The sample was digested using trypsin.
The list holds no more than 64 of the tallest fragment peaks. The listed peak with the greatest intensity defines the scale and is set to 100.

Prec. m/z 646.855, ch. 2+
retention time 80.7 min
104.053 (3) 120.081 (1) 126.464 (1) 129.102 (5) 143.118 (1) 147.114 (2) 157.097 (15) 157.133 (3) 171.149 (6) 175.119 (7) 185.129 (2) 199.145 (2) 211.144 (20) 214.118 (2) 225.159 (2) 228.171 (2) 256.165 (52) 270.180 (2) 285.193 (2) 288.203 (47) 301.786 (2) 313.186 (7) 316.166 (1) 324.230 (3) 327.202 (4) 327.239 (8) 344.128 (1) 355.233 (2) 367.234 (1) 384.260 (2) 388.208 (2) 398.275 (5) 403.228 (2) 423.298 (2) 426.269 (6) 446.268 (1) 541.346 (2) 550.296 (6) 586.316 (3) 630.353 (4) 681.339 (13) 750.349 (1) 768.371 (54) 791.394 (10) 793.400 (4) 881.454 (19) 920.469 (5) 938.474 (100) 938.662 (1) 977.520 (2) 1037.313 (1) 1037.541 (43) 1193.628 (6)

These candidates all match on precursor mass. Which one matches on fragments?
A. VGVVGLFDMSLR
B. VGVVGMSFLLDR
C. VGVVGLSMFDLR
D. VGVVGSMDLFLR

Best fit: C
b and y ions matched to peaks: 10 for A, 9 for B, 13 for C and 9 for D.

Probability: 99%
Peak labels:
* 104.053 = Imm-M
* 120.081 = Imm-F
* 129.102 = a2
* 157.097 = b2
* 171.149 = int. VV-CO
* 175.119 = y1
* 199.145 = int. VV
* 228.171 = a3
* 256.165 = b3
* 270.180 = int. VGL
* 288.203 = y2
* 313.186 = int. GVVG
* 327.239 = a4
* 355.233 = b4
* 403.228 = y3
* 550.296 = y4
* 681.339 = y5
* 768.371 = y6
* 881.454 = y7
* 920.469 = y8-H2O
* 938.474 = y8
* 1037.541 = y9
* 1193.628 = y11